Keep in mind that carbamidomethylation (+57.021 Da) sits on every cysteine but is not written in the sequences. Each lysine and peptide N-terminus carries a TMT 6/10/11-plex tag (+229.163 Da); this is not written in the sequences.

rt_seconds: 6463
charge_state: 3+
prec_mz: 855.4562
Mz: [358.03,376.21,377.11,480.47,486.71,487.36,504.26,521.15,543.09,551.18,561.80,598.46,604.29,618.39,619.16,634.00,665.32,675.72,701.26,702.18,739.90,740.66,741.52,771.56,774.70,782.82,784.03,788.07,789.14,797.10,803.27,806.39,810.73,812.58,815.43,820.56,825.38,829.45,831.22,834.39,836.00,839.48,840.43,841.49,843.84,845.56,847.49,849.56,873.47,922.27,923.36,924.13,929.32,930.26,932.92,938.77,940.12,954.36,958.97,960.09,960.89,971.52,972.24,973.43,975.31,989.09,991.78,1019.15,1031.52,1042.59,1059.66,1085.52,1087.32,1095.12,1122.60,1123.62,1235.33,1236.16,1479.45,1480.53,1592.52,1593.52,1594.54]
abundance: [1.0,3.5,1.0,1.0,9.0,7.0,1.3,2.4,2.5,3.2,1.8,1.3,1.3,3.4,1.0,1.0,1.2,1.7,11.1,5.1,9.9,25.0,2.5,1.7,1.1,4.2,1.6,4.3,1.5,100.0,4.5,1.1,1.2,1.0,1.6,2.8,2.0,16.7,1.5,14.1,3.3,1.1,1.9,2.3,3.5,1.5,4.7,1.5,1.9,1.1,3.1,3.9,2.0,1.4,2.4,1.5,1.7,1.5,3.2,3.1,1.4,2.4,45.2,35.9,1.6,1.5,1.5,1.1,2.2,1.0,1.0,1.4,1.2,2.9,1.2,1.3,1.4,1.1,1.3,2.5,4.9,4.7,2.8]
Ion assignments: 376.21 = y1 | 701.26 = y4 | 972.24 = y7 | 486.71 = y7^2+ | 543.09 = y8^2+ | 803.27 = y12^2+ | 958.97 = y15^2+ | 551.18 = b3 | 618.39 = b9^2+ | 740.66 = b11^2+ | 1592.52 = b12 | 797.10 = b12^2+ | 1095.12 = b18^2+ | 843.84 = y13-H2O^2+ | 923.36 = b15-H2O^2+ | 377.11 = y1 isotope | 702.18 = y4 isotope | 973.43 = y7 isotope | 1593.52 = b12 isotope
Peptide call: YSAPPDVYLDEIPSSPEVK [near certain, 99%]
Molecular formula: C112[13C]8H184N22[15N]2O37 | Monoisotopic mass: 2563.3463 Da | Mass error: +0.2 ppm | Intensity explained: 64% | Bond coverage: 8 of 18 | Protein match: Serine/threonine-protein kinase WNK2 (Wnk2, Q3UH66) | Position in protein: 1712-1730 | Observed mass: 2563.347 Da

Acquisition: This sample is of Mus musculus origin. Protease: trypsin. Fragment ions were generated by CID. MS2 resolution: low (0.5 m/z tolerance).